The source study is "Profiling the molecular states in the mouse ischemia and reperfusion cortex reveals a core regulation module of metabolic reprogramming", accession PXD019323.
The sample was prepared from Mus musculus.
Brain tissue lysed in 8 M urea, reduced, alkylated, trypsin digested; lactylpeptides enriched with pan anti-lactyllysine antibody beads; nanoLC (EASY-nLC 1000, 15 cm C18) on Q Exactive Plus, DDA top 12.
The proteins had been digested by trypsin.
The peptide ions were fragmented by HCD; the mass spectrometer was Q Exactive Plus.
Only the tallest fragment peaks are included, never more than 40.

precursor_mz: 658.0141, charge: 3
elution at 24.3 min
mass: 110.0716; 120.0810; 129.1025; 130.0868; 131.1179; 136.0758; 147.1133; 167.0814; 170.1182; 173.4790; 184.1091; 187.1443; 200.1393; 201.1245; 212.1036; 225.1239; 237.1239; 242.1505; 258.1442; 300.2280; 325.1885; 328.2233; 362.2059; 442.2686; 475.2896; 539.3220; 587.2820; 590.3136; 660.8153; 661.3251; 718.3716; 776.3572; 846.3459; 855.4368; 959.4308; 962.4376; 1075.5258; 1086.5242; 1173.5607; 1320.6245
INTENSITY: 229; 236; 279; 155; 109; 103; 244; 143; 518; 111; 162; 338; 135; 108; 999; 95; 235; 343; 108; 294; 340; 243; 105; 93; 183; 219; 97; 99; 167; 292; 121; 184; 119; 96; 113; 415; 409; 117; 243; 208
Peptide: PNIK(+86.04)IFSGSSHQDLSQK, probability 0.45; PNIK(+86.04)LFSGSSHQDLSQK, probability 0.45
Mass alone cannot separate the I and L versions.
Fragment ions (first sequence): Imm-H at 110.0716, Imm-F at 120.0810, y1-18 at 129.1025, y1-17 at 130.0868, y1 at 147.1133, a2 at 184.1091, int(LS) at 201.1245, b2 at 212.1036, y2-17 at 258.1442, int(IK(+86.04)-28) at 300.2280, b3 at 325.1885, int(IK(+86.04)) at 328.2233, y3 at 362.2059, int(NIK(+86.04)) at 442.2686, y4 at 475.2896, b4 at 539.3220, y11^2 at 587.2820, y5 at 590.3136, y12^2 at 660.8153, y6 at 718.3716, y7 at 855.4368, y10 at 1086.5242, y11 at 1173.5607, y12 at 1320.6245